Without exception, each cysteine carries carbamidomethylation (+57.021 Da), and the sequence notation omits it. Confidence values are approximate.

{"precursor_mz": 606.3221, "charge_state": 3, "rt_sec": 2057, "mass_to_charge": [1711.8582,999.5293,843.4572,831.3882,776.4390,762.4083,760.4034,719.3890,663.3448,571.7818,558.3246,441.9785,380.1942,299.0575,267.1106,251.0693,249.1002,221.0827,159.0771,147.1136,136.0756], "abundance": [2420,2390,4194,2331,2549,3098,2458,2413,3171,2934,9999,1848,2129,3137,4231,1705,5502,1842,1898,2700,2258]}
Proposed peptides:
  EHLISHTGVADVPTNVK (very likely, 90%)
Modifications: none | Monoisotopic mass: 1815.9479 Da | Precursor mass error: -1.9 ppm | Matched intensity: 59% | Protein match: pectin lyase (AO090103000463, Q2TXY7) | Neutral mass: 1815.944 Da | Residues the ladder does not order: E1-H2, I4-T7, G8-V9, A10-V12, P13-V16
Ion assignments:
147.1136: y1
159.0771: int(TG)
249.1002: b2-H2O
267.1106: b2
380.1942: b3
558.3246: y5
571.7818: b11-H2O^2+
719.3890: y14^2+
843.4572: y8
999.5293: y10

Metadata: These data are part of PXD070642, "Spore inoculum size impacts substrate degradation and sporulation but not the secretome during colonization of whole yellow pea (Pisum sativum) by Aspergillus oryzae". The study's record names Lathyrus oleraceus and Aspergillus oryzae RIB40. Cleaved with trypsin. Which instrument? Orbitrap Exploris 480.